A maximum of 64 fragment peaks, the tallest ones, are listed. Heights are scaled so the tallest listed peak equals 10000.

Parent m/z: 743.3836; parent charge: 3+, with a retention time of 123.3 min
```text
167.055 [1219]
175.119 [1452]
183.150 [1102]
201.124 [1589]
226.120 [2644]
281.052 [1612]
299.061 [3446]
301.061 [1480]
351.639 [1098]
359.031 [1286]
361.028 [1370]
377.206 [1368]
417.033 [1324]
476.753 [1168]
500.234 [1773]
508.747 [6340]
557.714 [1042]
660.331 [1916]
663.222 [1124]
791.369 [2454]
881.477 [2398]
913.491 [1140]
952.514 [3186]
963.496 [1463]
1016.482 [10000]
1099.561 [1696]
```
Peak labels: 660.331 y6, 791.369 y7, 1016.482 y9, 508.747 y9(2+), 881.477 b8, 952.514 b9, 1099.561 b10, 500.234 y9-17(2+), 226.120 int PQ
Proposed peptide: SPLLDQVQAFLPQMAQANEK
Assignment confidence: fairly confident
PTMs: none | Calculated monoisotopic mass: 2227.1307 Da | Matched intensity: 57% | Bond coverage: 6 of 19 | From protein: NOP protein chaperone 1 (Nopchap1, A0A3L7IK53) | Location: 66-85 | Order not fixed by the main ion series: S1-Q8, P12-Q13, A15-K20

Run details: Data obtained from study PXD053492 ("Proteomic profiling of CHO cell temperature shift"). organism=Cricetulus griseus. Conditions of this sample: strain: CHO-K1 (monoclonal antibody producing); material: cells; medium: SFM-II; treatment: 37 °C (no shift). Enzyme: trypsin. Peptides were fragmented with HCD and the spectra were recorded on Orbitrap Eclipse.